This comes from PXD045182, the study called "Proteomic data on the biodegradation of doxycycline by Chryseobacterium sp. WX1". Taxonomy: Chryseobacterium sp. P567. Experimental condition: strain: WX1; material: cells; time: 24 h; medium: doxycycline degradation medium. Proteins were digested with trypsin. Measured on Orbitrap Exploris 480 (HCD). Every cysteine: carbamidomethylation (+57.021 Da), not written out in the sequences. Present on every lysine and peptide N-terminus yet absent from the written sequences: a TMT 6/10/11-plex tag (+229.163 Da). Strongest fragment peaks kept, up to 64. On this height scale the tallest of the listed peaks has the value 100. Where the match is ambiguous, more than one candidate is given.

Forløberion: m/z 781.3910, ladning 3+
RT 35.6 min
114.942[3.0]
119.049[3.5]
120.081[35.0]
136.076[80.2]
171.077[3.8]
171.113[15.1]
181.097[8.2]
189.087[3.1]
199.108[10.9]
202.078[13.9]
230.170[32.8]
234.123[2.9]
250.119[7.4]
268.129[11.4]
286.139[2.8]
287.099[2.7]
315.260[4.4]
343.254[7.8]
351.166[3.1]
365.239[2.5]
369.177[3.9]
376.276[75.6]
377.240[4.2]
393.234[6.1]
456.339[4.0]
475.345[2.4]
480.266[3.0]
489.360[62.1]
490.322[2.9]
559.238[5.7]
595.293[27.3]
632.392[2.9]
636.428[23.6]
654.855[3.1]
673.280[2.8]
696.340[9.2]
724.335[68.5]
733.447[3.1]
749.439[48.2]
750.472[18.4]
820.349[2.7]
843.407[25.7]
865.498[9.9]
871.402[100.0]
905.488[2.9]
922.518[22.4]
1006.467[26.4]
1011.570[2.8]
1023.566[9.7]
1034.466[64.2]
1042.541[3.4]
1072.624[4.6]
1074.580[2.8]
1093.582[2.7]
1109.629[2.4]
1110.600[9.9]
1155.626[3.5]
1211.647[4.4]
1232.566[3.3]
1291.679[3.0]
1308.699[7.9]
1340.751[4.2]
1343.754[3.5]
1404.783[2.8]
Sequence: YSDEFYPTSTGDNFIK
How sure: very strong, 99%
Mods: only the fixed ones | Molecular formula: C102[13C]8H158N20[15N]2O34 | Error: -0.3 ppm | Bonds covered: 15 of 15 | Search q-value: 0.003
Labelled peaks: 376.276 = y1 | 489.360 = y2 | 636.428 = y3 | 750.472 = y4 | 865.498 = y5 | 922.518 = y6 | 1023.566 = y7 | 1110.600 = y8 | 1211.647 = y9 | 1308.699 = y10 | 654.855 = y10++ | 393.234 = b1 | 480.266 = b2 | 595.293 = b3 | 724.335 = b4 | 871.402 = b5 | 1034.466 = b6 | 1232.566 = b8 | 733.447 = y4-NH3 | 905.488 = y6-NH3 | 1093.582 = y8-NH3 | 1291.679 = y10-NH3 | 365.239 = a1 | 696.340 = a4 | 843.407 = a5 | 1006.467 = a6 | 171.077 = internal TS-H2O | 171.113 = internal PT-CO | 181.097 = internal PT-H2O | 189.087 = internal TS | 199.108 = internal PT | 268.129 = internal PTS-H2O | 286.139 = internal PTS | 287.099 = internal GDN | 559.238 = internal PTSTGD | 120.081 = immonium F | 136.076 = immonium Y | 230.170 = cleaved tag